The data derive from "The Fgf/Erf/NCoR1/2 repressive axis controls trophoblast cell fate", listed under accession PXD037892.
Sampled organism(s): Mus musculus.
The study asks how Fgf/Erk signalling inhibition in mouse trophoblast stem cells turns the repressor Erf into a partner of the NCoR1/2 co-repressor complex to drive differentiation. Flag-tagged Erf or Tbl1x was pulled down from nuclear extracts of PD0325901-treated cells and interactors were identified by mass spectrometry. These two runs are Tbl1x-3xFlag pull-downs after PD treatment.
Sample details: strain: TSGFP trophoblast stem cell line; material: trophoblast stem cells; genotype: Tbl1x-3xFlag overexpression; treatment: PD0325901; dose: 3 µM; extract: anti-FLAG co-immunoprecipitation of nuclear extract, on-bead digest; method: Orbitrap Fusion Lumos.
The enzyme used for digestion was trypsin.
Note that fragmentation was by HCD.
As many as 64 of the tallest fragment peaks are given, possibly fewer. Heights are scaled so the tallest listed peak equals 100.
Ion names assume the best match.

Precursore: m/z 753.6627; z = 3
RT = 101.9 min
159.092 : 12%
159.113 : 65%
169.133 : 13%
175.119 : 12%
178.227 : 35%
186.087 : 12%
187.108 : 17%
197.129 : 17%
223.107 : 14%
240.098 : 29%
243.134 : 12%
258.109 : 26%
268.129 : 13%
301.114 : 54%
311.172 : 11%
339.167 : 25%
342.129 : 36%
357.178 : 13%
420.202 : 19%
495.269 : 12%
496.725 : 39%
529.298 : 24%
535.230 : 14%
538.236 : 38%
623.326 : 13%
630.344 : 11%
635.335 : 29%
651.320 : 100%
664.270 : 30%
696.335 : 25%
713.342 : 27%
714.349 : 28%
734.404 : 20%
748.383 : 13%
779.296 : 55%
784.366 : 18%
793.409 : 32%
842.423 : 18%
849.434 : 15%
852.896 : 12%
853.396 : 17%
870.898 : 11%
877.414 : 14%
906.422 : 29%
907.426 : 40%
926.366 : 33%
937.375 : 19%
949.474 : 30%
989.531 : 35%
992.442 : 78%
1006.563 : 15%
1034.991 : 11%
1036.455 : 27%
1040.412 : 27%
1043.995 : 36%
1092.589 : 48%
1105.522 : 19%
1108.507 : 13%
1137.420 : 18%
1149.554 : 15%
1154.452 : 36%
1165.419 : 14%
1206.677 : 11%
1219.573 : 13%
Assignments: 175.119 y1 +R | 420.202 y3 +MN | 535.230 y4 +D | 664.270 y5 +E | 779.296 y6 +D | 926.366 y7 +F | 1040.412 y8 +N | 1154.452 y9 +N | 538.236 b4 | 651.320 b5 +L | 877.414 b7 +PE | 992.442 b8 +D | 496.725 b8++ | 1105.522 b9 +I | 1219.573 b10 +N | 1137.420 y9-NH3 | 623.326 a5 | 342.129 internal PED
Best hit: RHDELPEDINNFDEDMNR [secure, 99%]
Molecular formula: C92H139N29O36S | Theoretical neutral mass: 2257.9658 Da | Mass error: +0.2 ppm | Bonds covered: 12 of 17 | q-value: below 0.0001 | From protein: Retrotransposon-derived protein PEG10 (Peg10, Q7TN75) | Protein positions: 43-60 | Taxon: Mus musculus | Precursor neutral mass: 2257.966 Da
Probable co-eluting peptide: DGQISSAIVSSVQSK, 2+, precursor 753.39. Ions: 301.114 b3 | 635.335 y6 | 734.404 y7 | 1092.589 y11